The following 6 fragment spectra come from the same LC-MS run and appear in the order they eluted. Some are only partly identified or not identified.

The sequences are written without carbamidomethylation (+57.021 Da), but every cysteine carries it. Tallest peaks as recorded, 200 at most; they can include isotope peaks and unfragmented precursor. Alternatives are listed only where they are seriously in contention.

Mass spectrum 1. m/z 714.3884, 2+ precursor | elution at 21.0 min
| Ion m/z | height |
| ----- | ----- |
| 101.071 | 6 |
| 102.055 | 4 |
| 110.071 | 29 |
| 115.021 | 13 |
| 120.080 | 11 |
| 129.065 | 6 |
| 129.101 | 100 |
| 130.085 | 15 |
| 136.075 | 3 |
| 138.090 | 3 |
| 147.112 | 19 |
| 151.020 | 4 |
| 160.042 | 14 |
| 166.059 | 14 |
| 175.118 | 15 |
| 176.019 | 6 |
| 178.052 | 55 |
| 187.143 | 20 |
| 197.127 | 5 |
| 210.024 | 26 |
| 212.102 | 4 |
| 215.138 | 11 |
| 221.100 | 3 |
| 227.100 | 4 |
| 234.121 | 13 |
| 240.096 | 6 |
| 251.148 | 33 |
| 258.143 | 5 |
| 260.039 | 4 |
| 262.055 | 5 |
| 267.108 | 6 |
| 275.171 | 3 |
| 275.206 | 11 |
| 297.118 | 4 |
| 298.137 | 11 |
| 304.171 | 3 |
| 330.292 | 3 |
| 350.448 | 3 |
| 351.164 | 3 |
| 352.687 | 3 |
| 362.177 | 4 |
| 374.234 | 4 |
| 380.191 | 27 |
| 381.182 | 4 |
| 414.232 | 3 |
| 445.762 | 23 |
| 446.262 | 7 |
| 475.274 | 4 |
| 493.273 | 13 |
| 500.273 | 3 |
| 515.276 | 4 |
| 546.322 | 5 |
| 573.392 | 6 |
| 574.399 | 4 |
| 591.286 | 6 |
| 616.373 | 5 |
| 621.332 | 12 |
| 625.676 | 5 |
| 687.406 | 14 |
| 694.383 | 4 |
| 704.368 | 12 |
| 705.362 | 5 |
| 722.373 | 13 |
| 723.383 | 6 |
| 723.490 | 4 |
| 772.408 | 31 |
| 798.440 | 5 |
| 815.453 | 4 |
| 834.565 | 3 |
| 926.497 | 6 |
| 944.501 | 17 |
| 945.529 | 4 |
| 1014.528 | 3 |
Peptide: GVKEEIPEATVQK 0.60
Neutral mass: 1426.762 Da
Fragment assignments:
101.071	imm(Q)
102.055	imm(E)
129.101	a2
130.085	y1-NH3
147.112	y1
258.143	y2-NH3
275.171	y2
298.137	PEA internal
374.234	y3
414.232	b4
546.322	y5
772.408	y7
1014.528	y9

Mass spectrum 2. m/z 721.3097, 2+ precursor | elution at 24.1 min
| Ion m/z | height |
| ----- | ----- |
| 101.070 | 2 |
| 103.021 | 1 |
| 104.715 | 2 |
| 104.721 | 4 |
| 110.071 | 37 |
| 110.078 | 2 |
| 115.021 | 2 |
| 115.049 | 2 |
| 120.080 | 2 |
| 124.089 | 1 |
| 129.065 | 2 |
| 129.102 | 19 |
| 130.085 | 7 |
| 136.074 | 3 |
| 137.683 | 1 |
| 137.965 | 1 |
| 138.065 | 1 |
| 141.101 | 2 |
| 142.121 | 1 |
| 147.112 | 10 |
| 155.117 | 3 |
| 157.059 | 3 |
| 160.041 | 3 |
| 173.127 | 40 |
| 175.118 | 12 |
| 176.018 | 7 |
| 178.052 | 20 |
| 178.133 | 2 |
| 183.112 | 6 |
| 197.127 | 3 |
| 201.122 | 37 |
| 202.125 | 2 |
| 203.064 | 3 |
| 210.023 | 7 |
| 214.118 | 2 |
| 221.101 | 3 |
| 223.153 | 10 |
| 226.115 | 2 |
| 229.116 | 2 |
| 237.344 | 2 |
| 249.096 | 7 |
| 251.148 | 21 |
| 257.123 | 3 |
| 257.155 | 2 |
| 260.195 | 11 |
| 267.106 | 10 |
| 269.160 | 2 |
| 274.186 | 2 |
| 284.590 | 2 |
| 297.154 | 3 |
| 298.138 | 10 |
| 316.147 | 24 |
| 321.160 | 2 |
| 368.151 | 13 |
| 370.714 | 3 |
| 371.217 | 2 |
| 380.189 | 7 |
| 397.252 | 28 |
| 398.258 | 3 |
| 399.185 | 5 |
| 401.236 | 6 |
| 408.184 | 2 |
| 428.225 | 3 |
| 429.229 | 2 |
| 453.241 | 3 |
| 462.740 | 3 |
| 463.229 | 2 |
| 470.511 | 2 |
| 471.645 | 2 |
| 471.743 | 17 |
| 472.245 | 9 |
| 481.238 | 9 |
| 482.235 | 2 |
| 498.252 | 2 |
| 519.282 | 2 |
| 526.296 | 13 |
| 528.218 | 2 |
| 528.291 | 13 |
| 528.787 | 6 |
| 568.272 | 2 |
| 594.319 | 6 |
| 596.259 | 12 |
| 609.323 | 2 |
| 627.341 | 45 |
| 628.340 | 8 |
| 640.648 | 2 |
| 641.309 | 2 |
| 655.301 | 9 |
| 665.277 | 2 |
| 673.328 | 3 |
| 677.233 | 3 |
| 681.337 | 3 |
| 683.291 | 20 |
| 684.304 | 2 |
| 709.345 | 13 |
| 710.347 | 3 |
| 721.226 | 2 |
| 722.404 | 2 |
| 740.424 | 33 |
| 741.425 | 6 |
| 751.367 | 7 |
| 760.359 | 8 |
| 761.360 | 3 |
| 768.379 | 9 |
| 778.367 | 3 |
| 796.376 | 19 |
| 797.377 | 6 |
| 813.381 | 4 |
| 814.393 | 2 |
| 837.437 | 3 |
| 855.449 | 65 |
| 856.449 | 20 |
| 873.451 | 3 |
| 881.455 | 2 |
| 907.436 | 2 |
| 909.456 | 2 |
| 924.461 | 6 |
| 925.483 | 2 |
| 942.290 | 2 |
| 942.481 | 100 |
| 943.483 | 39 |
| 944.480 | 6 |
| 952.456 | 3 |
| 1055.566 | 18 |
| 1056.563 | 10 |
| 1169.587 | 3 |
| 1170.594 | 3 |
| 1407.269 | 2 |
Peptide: no confident match
Neutral mass: 1440.605 Da

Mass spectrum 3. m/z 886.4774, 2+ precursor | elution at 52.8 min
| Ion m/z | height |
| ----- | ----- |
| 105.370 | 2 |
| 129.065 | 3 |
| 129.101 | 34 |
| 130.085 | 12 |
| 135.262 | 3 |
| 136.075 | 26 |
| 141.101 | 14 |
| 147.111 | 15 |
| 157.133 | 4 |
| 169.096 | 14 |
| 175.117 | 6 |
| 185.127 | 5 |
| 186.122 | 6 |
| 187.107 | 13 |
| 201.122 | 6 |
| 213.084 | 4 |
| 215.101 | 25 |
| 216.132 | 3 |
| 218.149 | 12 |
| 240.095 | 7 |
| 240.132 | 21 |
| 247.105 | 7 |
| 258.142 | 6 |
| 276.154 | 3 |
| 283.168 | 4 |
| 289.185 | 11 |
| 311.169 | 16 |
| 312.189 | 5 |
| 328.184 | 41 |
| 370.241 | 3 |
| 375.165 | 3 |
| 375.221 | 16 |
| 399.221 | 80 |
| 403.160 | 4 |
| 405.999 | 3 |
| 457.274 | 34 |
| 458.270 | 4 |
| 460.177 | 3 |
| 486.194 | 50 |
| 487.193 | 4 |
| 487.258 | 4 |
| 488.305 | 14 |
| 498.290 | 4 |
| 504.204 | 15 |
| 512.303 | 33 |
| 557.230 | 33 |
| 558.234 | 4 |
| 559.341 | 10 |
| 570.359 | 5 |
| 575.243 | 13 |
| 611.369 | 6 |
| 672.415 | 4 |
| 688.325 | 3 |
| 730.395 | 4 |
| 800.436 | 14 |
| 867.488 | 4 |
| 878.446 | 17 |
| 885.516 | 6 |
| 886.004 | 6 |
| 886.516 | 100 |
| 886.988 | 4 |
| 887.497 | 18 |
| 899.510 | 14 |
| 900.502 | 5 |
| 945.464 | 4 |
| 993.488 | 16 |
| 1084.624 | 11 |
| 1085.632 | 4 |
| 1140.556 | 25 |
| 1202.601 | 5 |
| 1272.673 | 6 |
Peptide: none found
Neutral mass: 1770.940 Da

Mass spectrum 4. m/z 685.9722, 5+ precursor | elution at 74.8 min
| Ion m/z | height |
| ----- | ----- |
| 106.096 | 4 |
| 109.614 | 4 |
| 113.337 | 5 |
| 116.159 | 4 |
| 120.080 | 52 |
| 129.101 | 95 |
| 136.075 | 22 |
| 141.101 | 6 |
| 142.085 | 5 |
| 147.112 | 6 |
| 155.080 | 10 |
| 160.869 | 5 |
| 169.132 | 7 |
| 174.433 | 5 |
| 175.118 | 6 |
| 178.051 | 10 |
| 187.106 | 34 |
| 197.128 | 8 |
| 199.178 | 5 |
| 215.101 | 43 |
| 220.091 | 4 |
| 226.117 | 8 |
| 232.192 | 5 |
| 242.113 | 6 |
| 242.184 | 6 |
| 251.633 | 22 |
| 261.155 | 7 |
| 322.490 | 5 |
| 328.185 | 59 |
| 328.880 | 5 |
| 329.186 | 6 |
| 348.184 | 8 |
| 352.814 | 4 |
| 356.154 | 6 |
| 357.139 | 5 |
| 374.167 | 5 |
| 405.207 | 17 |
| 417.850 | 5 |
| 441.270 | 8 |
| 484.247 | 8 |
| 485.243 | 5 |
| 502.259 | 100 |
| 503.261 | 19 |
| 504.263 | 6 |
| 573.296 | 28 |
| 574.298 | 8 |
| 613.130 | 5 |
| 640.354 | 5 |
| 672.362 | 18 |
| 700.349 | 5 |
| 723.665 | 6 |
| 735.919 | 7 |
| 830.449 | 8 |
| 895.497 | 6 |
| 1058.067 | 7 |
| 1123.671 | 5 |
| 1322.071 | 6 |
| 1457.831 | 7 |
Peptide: unidentified
Neutral mass: 3424.825 Da

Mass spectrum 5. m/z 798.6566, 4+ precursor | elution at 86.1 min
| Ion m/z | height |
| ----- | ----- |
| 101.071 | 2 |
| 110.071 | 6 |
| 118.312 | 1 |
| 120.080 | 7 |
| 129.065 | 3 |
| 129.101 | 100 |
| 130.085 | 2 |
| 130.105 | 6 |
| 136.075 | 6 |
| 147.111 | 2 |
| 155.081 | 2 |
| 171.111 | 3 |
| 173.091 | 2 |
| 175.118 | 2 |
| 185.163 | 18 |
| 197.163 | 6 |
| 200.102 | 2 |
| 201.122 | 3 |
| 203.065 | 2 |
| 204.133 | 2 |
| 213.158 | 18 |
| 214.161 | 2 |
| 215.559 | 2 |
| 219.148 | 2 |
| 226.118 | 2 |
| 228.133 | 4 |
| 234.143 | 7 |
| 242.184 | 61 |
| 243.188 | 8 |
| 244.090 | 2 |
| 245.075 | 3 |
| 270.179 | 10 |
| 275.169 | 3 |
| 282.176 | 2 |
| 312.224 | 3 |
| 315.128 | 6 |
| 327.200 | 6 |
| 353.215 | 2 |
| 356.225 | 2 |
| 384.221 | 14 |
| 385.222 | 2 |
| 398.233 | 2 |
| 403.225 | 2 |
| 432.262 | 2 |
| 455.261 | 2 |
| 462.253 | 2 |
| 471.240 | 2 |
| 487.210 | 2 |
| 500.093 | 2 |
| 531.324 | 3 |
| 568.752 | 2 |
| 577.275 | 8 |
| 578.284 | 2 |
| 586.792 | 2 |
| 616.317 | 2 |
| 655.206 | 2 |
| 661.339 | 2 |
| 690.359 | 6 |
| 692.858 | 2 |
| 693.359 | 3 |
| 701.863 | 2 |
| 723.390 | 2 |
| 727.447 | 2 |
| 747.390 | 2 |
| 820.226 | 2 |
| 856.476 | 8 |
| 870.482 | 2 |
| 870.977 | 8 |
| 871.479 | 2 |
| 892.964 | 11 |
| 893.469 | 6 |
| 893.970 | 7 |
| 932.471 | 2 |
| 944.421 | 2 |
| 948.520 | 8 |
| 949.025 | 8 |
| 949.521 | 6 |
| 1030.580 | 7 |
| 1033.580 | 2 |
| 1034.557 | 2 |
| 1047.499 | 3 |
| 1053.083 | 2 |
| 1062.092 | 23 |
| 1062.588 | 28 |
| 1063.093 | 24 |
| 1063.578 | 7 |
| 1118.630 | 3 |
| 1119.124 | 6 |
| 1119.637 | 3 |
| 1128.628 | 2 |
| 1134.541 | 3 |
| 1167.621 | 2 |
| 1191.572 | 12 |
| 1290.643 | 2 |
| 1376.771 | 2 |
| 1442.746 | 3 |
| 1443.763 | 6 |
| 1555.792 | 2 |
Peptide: no peptide assigned
Neutral mass: 3190.597 Da

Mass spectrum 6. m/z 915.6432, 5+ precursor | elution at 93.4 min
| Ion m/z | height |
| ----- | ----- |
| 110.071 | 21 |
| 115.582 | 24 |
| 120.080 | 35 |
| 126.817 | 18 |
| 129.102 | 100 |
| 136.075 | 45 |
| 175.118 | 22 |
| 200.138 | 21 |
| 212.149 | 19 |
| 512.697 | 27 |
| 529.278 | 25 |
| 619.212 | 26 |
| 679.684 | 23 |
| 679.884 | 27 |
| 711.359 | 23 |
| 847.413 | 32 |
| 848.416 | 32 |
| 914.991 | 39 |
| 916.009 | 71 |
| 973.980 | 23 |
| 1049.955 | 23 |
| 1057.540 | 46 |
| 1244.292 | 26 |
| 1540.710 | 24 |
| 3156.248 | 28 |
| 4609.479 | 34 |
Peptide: none found
Neutral mass: 4573.180 Da

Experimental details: Sampled organism(s): Streptomyces coelicolor A3(2). Recorded for this sample: strain: A3(2); material: 70S ribosome fraction; genotype: wild type; treatment: untreated. Protease for the digest: trypsin. Measured on Q Exactive (HCD).